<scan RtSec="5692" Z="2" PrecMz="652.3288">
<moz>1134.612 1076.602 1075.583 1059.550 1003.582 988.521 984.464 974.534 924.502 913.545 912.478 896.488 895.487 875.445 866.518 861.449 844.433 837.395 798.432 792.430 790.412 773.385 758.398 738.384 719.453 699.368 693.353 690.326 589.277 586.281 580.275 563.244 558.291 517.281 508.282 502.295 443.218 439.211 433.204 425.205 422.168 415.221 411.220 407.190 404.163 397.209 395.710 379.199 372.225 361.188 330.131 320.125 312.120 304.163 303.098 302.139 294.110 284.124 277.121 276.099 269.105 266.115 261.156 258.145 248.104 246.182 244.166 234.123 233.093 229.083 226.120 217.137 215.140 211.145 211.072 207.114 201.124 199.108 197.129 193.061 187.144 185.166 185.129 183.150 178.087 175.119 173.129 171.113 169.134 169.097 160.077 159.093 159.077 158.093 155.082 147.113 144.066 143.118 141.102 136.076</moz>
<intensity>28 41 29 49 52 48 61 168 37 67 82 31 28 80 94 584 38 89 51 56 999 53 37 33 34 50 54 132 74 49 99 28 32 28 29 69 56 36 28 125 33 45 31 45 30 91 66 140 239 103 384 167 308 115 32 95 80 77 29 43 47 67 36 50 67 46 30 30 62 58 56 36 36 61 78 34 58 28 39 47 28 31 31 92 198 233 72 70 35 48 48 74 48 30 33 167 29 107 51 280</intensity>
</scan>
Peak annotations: 175.119: y1, 304.163: y2, 433.204: y3, 580.275: y4, 693.353: y5, 790.412: y6, 395.710: y6^2+, 861.449: y7, 974.534: y8, 1075.583: y9, 229.083: b2, 330.131: b3, 443.218: b4, 158.093: y1-NH3, 563.244: y4-NH3, 773.385: y6-NH3, 558.291: y10-NH3^2+, 211.072: b2-H2O, 312.120: b3-H2O, 425.205: b4-H2O, 144.066: a1, 302.139: a3, 415.221: a4, 141.102: int. AP-CO, 159.077: int. GT, 169.097: int. AP, 183.150: int. PI-CO, 185.129: int. IA, 187.144: int. TI-CO, 197.129: int. TI-H2O, 211.145: int. PI, 215.140: int. TI, 277.121: int. FE
Candidate: [Acetyl]-EGTIAPIFEER
ID confidence: 85%
Could also be: something unlisted (prob. 15%)
Chemical formula: C58H90N14O20
Monoisotopic mass: 1302.6456 Da
Precursor mass error: -1.9 ppm
Bonds covered: 9 of 10
From protein: Putative alpha-L-fucosidase (BmFucA, A0A8D5Y487)
Measured neutral mass: 1302.643 Da
Order taken from the database: E1-G2

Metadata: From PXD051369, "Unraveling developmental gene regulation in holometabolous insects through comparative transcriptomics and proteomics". Taxon: Bombyx mori. Conditions of this sample: material: whole animal; time: pupa, day 3 post-pupation; stage: pupa. Digestion was done with trypsin. How were the spectra acquired? On Orbitrap Exploris 480, using HCD.